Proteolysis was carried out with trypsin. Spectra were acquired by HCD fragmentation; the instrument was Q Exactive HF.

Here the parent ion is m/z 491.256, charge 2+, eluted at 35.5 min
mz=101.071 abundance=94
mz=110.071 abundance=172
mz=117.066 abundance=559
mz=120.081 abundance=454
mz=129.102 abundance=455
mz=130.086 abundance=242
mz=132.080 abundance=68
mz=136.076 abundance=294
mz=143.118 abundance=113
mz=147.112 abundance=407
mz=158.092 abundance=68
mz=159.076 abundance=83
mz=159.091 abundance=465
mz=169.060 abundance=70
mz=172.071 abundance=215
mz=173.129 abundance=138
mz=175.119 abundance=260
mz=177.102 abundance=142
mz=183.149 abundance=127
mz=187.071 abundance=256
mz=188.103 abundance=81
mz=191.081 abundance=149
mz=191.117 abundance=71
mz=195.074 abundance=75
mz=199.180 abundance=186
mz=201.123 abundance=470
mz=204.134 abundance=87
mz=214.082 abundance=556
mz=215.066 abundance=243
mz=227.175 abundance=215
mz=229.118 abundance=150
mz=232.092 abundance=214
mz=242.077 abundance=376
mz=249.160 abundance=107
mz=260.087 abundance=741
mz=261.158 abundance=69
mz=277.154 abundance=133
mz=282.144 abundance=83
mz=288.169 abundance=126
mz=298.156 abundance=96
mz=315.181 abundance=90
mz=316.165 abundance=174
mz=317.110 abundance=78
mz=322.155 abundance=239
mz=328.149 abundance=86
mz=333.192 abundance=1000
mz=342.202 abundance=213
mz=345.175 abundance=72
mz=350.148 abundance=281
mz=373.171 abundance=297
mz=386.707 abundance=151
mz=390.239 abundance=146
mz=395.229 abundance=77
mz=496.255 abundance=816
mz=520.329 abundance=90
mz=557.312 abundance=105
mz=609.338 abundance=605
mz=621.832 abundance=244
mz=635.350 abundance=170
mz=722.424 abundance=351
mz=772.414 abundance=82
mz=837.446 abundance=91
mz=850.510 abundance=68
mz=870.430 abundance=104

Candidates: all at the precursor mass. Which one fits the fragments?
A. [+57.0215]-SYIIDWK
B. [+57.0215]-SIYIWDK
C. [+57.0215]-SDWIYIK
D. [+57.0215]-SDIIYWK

D. The b and y ion matches total 3 for A, 2 for B, 4 for C and 8 for D.

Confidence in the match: 85%
Peaks accounted for: a1 117.066; y1-H2O 129.102; y1-NH3 130.086; Imm-Y 136.076; y1 147.112; Imm-W 159.091; int(II-CO) 199.180; int(DI-CO) 201.123; int(II) 227.175; int(DI) 229.118; a2 232.092; b2-H2O 242.077; int(IY-CO) 249.160; b2 260.087; int(IY) 277.154; y2-H2O 315.181; y2-NH3 316.165; int(YW-CO) 322.155; y2 333.192; int(DII) 342.202; a3 345.175; int(YW) 350.148; b3 373.171; int(IIY) 390.239; y3 496.255; y4 609.338; y5 722.424; y6 837.446